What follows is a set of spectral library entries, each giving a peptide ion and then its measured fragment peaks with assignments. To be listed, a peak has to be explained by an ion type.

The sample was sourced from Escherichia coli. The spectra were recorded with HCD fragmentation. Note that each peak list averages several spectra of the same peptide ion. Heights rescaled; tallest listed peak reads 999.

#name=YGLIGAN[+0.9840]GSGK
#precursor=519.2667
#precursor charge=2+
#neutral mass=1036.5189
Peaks
129.102[482] [y1-H2O]
130.087[159] [y1-NH3]
136.076[999] [immonium Y]
147.113[274] [y1]
193.097[108] [a2]
204.135[161] [y2]
221.092[620] [b2]
291.166[176] [y3]
334.176[413] [b3]
348.188[348] [y4]
463.216[417] [y5]
534.253[149] [y6]
573.262[75] [y7-H2O]
591.274[915] [y7]
704.358[410] [y8]
817.441[74] [y9]
874.465[145] [y10]
//
Reliability: 0.99

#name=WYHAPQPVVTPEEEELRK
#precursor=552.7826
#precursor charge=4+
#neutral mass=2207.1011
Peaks
159.092[314] [immonium W]
296.197[229] [int PVV]
325.187[187] [int QPV]
328.153[244] [b5++]
383.669[214] [b6-NH3++]
487.208[255] [b3]
515.265[999] [y8++]
558.246[309] [b4]
565.789[277] [y9++]
713.381[205] [y12++]
783.359[266] [b6]
803.429[295] [y6]
932.470[192] [y7]
1029.522[841] [y8]
1130.571[253] [y9]
1229.635[204] [y10]
//
Reliability: 0.99

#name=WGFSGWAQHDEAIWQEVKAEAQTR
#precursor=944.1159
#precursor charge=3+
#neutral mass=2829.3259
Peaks
244.109[293] [b2]
314.174[236] [int EAI]
475.266[328] [y4]
604.308[326] [y5]
673.353[509] [y11++]
675.348[999] [y6]
803.449[817] [y7]
887.452[270] [y15++]
902.505[426] [y8]
938.453[514] [p-NH3+++]
955.977[412] [y16++]
1031.552[566] [y9]
1159.607[507] [y10]
1177.087[245] [y20++]
1220.593[283] [y21++]
1345.696[449] [y11]
1485.670[504] [b13]
//
Reliability: 0.99

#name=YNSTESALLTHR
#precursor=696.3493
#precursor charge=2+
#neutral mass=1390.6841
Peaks
110.071[128] [immonium H]
136.076[999] [immonium Y]
175.119[397] [y1]
202.082[117] [int NS]
261.087[208] [b2-NH3]
278.113[452] [b2]
312.177[151] [y2]
413.226[370] [y3]
526.308[288] [y4]
639.392[271] [y5]
710.428[193] [y6]
797.461[490] [y7]
926.500[292] [y8]
1027.544[173] [y9]
1114.578[277] [y10]
//
Reliability: 0.99

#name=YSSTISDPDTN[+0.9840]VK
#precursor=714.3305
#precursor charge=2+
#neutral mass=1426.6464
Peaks
129.102[607] [y1-H2O]
130.086[301] [y1-NH3]
136.076[999] [immonium Y]
147.113[474] [y1]
223.107[503] [a2]
233.091[223] [b2-H2O]
246.181[330] [y2]
251.102[427] [b2]
421.173[223] [b4-H2O]
462.254[208] [y4]
674.333[861] [y6]
876.390[591] [y8]
//
Reliability: 0.99